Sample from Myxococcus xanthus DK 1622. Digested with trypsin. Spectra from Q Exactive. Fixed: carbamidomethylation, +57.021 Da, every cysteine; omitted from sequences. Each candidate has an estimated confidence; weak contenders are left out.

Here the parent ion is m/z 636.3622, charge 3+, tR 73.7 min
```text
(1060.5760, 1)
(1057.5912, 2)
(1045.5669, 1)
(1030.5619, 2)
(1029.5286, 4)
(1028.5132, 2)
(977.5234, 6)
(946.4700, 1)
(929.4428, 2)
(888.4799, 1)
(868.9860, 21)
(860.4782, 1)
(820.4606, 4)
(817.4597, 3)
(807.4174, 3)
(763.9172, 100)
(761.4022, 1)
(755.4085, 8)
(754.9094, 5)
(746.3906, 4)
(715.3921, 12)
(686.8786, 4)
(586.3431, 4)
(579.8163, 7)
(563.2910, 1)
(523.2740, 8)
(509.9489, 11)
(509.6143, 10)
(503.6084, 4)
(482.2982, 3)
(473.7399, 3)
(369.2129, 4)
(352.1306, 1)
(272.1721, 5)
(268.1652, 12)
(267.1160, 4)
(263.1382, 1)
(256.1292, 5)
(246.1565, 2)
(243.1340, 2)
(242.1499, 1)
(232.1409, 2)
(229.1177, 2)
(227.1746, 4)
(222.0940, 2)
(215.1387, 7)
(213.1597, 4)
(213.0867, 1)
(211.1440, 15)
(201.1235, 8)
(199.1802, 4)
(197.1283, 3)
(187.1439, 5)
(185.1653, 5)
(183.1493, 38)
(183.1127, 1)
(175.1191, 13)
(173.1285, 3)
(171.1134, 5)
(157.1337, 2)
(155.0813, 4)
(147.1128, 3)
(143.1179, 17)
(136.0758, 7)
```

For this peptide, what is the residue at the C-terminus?
R, arginine.

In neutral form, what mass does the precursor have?
Mass (neutral) 1906.065 Da, computed as (m/z − 1.00728) × 3.

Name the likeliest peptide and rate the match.
1. GLPLPGTLLVSGSEAPSRR	0.99

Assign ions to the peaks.
763.9172 [y15++], 183.1493 [int(LP-CO)], 868.9860 [y17++], 143.1179 [a2], 211.1440 [int(LP)], 175.1191 [y1], 715.3921 [y6], 268.1652 [b3], 755.4085 [y15-NH3++], 523.2740 [y10++], 579.8163 [y11++], 215.1387 [int(TL)], 185.1653 [int(LV-CO)], 187.1439 [int(TL-CO)], 256.1292 [int(PGT)], 754.9094 [y15-H2O++], 171.1134 [b2], 820.4606 [y16++], 686.8786 [y13++], 155.0813 [int(PG)], 213.1597 [int(LV)], 199.1802 [int(LL-CO)], 586.3431 [y5], 227.1746 [int(LL)], 369.2129 [int(LPGT)], 473.7399 [y9++], 482.2982 [int(PGTLL)], 197.1283 [int(TL-H2O)], 1028.5132 [y10-NH3], 929.4428 [y9-NH3], 946.4700 [y9], 860.4782 [y17-NH3++]

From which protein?
Thioesterase (MXAN_4290, Q1D4F8), residues 117 to 135.

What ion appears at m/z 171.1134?
Peak at m/z 171.1134, assigned b2: the first 2 residues (GL), charge 1+.

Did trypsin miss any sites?
1, after R18.